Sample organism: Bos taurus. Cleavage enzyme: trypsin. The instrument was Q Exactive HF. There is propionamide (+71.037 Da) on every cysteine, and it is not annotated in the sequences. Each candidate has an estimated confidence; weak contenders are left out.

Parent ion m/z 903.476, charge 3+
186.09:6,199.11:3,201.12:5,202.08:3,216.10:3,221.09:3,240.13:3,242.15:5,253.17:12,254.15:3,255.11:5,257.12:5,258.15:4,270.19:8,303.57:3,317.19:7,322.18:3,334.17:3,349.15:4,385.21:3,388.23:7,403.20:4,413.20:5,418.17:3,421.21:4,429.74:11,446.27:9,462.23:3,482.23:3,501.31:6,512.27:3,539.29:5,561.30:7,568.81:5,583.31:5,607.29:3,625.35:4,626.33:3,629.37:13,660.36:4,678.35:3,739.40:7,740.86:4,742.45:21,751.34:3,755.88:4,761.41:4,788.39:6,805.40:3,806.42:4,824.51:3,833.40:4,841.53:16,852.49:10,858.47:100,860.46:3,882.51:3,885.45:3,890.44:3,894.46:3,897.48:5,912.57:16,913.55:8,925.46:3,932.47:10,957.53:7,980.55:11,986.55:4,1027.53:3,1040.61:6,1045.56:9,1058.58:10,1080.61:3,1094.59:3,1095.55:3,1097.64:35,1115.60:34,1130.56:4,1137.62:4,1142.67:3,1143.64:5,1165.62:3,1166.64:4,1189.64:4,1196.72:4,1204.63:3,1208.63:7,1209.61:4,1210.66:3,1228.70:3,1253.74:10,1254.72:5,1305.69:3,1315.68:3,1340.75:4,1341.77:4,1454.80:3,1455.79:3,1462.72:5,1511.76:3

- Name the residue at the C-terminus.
  Arginine, symbol R.

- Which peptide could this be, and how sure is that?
  #1 YGISPDSIVLYGQSIGTVPTVDLASR | high

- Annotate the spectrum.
  y8 858.47, y11 1115.60, y8^2 429.74, b9 932.47, y10 1058.58, y4 446.27, b10 1045.56, y5 561.30, b11 1208.63, y9 957.53, b14-H2O 1462.72, ISPD internal 413.20, precursor-H2O^3 897.48, b4 421.21, y7 761.41, b8 833.40, GIS internal 258.15, YGQ internal 349.15, y19-NH3^2 986.55, y6 660.36, b4-H2O 403.20, PDSIV internal 512.27, b3 334.17, y12 1228.70, b2 221.09, GIS-H2O internal 240.13, a8 805.40